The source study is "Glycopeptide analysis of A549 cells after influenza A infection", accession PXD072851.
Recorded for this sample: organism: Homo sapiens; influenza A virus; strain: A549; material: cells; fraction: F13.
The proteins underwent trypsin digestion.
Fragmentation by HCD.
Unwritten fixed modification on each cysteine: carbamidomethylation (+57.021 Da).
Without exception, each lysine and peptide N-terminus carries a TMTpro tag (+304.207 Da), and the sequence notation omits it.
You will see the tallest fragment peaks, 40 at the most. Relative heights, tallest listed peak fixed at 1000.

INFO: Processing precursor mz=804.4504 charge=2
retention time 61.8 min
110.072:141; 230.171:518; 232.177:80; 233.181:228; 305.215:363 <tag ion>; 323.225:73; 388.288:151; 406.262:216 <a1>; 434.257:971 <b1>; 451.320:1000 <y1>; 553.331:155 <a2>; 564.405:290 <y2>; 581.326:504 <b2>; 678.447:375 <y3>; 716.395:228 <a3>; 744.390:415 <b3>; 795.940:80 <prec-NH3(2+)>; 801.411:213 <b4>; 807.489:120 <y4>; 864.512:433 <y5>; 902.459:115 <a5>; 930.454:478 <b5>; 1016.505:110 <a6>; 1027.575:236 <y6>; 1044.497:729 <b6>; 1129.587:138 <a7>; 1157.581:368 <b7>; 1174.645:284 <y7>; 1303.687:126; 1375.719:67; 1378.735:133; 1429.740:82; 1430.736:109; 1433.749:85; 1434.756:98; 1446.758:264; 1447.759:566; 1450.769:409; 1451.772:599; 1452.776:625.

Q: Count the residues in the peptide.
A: Peptide length = 8 residues.

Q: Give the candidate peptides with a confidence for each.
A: EFYGENIK
Confidence in the match: high, 99%

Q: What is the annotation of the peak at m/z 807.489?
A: Peak at m/z 807.489, assigned y4: the last 4 residues (ENIK), charge 1+.

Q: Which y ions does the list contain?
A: y1, y2, y3, y4, y5, y6 and y7.